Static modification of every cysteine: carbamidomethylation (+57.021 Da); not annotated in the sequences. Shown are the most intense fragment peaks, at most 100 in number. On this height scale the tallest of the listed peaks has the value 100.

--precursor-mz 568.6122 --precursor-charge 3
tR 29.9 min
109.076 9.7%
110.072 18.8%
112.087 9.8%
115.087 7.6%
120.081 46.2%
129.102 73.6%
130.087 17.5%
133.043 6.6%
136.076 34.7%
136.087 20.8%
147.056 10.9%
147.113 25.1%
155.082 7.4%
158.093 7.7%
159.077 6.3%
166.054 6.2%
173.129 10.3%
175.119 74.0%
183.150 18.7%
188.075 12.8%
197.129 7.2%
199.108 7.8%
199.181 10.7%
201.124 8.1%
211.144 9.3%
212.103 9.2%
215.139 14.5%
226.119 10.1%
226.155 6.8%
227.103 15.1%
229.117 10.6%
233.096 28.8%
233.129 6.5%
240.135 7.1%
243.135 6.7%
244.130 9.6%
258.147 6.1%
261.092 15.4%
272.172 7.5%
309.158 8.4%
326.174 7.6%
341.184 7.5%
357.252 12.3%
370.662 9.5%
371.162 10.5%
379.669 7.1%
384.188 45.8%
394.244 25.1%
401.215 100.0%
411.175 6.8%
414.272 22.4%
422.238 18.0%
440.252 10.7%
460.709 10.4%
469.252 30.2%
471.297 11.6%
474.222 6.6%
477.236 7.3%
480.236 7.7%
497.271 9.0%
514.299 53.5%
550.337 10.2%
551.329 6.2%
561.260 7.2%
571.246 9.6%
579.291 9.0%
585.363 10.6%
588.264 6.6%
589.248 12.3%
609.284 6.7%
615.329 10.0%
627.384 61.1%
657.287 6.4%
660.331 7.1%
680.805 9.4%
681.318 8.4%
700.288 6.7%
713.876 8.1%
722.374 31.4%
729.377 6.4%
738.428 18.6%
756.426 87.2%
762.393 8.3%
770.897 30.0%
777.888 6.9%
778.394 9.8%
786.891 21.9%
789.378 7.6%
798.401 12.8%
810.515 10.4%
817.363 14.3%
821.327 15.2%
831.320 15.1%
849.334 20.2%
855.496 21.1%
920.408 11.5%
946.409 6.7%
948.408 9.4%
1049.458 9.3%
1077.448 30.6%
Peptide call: MEGRNCTVEILPER - 99%
PTMs: only the fixed ones
Mass error: +1.0 ppm
Residues whose order the peaks leave open: G3-N5, C6-T7, P12-E13
Fragment matches:
401.215 y3
756.426 y6
175.119 y1
627.384 y5
514.299 y4
384.188 y3-NH3
722.374 y12++
1077.448 b9
233.096 a2
786.891 y13++
855.496 y7
849.334 b7
183.150 internal-LP-CO
261.092 b2
831.320 b7-H2O
227.103 internal-PE
215.139 internal-EI-CO
920.408 a8
229.117 internal-VE
173.129 internal-TV-CO
112.087 imm(R-NH3)
778.394 y13-H2O++ M+1
948.408 b8
211.144 internal-LP
1049.458 a9
497.271 y4-NH3
201.124 internal-TV
199.108 internal-PE-CO
158.093 y1-NH3
777.888 y13-H2O++
243.135 internal-EI
133.043 imm(C(cam))
588.264 b5

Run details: The sample: run type: standard. The method of fragmentation was HCD. These are synthetic peptides, not a digest.